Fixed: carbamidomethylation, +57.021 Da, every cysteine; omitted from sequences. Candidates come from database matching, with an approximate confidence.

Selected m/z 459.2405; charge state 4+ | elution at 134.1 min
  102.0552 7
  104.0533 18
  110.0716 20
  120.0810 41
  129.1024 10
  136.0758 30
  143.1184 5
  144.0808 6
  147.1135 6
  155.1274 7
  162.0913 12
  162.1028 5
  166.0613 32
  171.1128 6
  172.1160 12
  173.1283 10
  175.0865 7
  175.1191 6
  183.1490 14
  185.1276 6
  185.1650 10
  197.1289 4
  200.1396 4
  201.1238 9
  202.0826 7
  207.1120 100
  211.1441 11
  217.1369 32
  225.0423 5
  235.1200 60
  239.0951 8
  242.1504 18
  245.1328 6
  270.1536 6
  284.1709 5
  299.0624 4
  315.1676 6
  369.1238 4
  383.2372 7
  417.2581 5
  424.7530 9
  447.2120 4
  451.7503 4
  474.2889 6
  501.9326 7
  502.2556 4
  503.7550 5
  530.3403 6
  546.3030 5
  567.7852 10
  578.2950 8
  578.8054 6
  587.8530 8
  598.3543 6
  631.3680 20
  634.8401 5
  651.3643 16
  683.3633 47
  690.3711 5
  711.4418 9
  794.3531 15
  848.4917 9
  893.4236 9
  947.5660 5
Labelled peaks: 175.12 y1; 417.26 y3; 530.34 y4; 578.30 y9++; 634.84 y10++; 683.36 y11++; 651.36 y11-CH4SO++; 207.11 a2; 104.05 imm M; 110.07 imm H; 120.08 imm F; 136.08 imm Y
Sequences that fit:
1) SFPHPLYDM[Oxidation]SLLKNR, 0.90
Mods: oxidation on M9 | Molecular formula: C83H128N22O23S | Monoisotopic mass: 1832.9243 Da | Mass error: +4.7 ppm | Bonds covered: 6 of 14 | Protein match: Prostate-specific antigen (KLK3, P07288) | Protein positions: 95-109 | Neutral mass: 1832.933 Da | Stretches of unproven order: S1-H4, Y7-L11, K13-N14

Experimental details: The sample analysed here came from Homo sapiens. Recorded for this sample: material: prostate tissue (FFPE); method: Super-SILAC spike-in, Q Exactive; extract: whole cell protein extract, FASP, SAX fractionated. The fragments were produced by HCD.